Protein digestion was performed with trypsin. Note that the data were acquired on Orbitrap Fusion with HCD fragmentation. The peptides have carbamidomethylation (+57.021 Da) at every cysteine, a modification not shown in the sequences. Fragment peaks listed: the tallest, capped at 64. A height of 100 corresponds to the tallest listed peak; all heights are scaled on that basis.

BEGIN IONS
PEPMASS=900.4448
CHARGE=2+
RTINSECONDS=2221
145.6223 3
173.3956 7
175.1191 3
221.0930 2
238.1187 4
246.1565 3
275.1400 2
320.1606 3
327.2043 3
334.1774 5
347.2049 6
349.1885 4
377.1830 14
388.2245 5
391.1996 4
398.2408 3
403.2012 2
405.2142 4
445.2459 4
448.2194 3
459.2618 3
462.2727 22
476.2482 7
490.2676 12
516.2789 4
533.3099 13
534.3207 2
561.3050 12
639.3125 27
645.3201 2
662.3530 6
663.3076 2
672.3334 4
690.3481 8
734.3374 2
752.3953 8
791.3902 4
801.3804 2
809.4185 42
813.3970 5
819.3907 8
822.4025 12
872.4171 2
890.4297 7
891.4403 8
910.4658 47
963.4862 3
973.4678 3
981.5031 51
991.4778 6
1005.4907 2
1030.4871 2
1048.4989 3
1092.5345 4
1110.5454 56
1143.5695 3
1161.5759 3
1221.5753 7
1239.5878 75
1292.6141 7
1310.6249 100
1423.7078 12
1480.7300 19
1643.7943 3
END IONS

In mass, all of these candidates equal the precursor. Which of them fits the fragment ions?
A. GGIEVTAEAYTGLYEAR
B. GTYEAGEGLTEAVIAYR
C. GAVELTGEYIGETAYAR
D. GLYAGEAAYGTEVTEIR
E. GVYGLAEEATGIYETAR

Select E (GVYGLAEEATGIYETAR).

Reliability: 99%
Peak annotations: 1310.6249 [y12] | 1239.5878 [y11] | 1110.5454 [y10] | 981.5031 [y9] | 910.4658 [y8] | 809.4185 [y7] | 639.3125 [y5] | 462.2727 [a5] | 1480.7300 [y14] | 377.1830 [b4] | 533.3099 [a6] | 561.3050 [b6] | 822.4025 [y15 2+] | 490.2676 [b5] | 1423.7078 [y13] | 690.3481 [b7] | 819.3907 [b8] | 891.4403 [prec-H2O 2+] | 752.3953 [y6] | 476.2482 [y4] | 1292.6141 [y12-H2O] | 890.4297 [b9] | 1221.5753 [y11-H2O] | 347.2049 [y3] | 991.4778 [b10] | 662.3530 [a7] | 813.3970 [y15-H2O 2+] | 334.1774 [int(YGL)] | 672.3334 [b7-H2O] | 1092.5345 [y10-H2O] | 791.3902 [a8] | 349.1885 [a4] | 405.2142 [int(YGLA)] | 1161.5759 [b12] | 963.4862 [y9-H2O] | 320.1606 [b3] | 1643.7943 [y15] | 175.1191 [y1] | 973.4678 [b10-H2O] | 1048.4989 [b11] | 246.1565 [y2] | 1143.5695 [b12-H2O] | 872.4171 [b9-H2O] | 1030.4871 [b11-H2O] | 221.0930 [int(YG)] | 801.3804 [b8-H2O]